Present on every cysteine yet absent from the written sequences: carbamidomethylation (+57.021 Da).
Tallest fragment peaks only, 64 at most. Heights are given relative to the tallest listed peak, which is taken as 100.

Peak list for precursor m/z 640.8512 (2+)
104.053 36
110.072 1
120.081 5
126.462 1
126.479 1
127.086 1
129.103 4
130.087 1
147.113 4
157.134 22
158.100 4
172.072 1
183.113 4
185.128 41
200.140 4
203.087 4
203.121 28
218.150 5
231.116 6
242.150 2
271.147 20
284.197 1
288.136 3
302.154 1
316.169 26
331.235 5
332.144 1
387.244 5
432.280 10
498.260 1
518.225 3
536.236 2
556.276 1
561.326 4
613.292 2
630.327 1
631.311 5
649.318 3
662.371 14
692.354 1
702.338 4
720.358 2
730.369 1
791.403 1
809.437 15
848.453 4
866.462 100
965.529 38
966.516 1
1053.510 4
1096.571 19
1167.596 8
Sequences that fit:
* LAMVGFTETLAK [near certain]
Modifications: none | Calculated mass: 1279.6846 Da | Error: +2.5 ppm | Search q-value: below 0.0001 | Protein: Peroxisomal hydratase-dehydrogenase-epimerase (SMACR_09269, A0A8S8ZHD1) | Organism: Sordaria macrospora | Observed mass: 1279.688 Da | Residues whose order the peaks leave open: none
What each peak is: y8 866.462; b2 185.128; y9 965.529; imm M 104.053; internal MV-CO 203.121; b3 316.169; a2 157.134; y10 1096.571; y7 809.437; y6 662.371; y4 432.280; y11 1167.596; internal MV 231.116; y3 331.235; imm F 120.081; y2 218.150; internal AM 203.087; y5 561.326; y1-H2O 129.103; y2-H2O 200.140; y8-H2O 848.453; y1 147.113; internal MVG 288.136; y1-NH3 130.087; internal TET 332.144; internal AMV 302.154

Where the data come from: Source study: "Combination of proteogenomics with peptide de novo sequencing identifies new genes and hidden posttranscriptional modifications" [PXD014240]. Species sampled: Sordaria macrospora. Proteins were proteolysed with trypsin.